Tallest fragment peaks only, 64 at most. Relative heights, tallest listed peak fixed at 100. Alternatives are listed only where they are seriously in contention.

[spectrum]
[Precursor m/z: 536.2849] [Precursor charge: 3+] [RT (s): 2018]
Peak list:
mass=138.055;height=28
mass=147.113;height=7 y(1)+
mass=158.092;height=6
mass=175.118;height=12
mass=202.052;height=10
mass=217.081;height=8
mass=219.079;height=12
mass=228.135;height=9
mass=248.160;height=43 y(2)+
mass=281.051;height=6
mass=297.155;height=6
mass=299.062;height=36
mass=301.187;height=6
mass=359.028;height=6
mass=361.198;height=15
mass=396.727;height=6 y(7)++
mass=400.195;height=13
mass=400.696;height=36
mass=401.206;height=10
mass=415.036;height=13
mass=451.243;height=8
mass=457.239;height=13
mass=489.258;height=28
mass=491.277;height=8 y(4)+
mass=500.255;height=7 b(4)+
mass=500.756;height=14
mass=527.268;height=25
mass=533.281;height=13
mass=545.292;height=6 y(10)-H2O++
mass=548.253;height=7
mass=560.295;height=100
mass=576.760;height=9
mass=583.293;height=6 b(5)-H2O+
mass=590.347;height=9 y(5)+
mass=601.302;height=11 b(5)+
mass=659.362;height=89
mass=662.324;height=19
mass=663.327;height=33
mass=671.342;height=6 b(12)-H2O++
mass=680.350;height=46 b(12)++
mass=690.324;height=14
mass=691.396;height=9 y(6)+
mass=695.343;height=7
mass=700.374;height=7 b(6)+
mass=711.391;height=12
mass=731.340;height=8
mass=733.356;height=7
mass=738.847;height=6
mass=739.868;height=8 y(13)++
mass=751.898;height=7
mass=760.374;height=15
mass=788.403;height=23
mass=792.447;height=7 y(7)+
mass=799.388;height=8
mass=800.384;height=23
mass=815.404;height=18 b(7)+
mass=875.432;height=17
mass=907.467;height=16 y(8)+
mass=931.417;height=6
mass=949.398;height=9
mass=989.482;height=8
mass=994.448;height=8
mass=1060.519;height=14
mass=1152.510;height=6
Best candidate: KGWQTVDTTVKDTK
Conf.: secure, 99%
Other candidates: none
Calculated monoisotopic mass: 1605.8362 Da; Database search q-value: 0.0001; Source protein: Titin (Ttn, A2ASS6); Location: 15917-15930; Protein's organism: Mus musculus; Neutral mass: 1605.833 Da; Stretches of unproven order: G2-Q4, K11-D12

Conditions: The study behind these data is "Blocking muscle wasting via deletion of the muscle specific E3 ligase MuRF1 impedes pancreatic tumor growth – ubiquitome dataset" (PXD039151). Origin (species): Mus musculus. Recorded for this sample: material: tibialis anterior muscle (pooled); extract: diGly (K-ε-GG) ubiquitin remnant peptide enrichment. Cleavage enzyme: trypsin. The instrument was Orbitrap Fusion Lumos, and the fragmentation method was HCD.